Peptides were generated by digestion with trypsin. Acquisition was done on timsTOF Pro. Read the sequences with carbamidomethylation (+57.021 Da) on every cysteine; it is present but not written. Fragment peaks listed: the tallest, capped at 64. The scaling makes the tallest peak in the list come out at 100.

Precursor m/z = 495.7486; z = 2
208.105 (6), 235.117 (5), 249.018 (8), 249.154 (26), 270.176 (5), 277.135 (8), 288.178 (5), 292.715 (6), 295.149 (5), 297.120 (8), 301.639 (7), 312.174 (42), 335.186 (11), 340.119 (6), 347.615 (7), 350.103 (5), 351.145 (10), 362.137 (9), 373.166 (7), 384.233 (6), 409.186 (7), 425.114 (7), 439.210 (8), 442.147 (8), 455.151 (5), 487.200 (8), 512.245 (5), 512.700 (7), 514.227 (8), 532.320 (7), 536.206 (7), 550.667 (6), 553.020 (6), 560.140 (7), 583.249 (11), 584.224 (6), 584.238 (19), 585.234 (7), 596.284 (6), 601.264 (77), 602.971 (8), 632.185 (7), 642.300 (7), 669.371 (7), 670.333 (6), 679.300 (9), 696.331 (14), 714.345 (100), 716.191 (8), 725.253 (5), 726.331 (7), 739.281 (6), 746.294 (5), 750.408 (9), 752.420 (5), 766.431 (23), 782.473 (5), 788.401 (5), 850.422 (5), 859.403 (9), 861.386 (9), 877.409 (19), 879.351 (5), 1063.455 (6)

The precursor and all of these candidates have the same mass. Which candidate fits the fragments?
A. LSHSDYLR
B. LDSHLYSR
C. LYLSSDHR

C, LYLSSDHR. Matched b and y ions stand at 2 for A, 2 for B and 6 for C.

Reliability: 99%
Interpreted peaks: 714.345 is y6, 601.264 is y5, 312.174 is y2, 249.154 is a2, 877.409 is y7, 584.238 is y5-NH3, 696.331 is y6-H2O, 583.249 is y5-H2O, 859.403 is y7-H2O, 514.227 is y4, 439.210 is y7(2+), 409.186 is y3-H2O, 340.119 is int. SDH, 295.149 is y2-NH3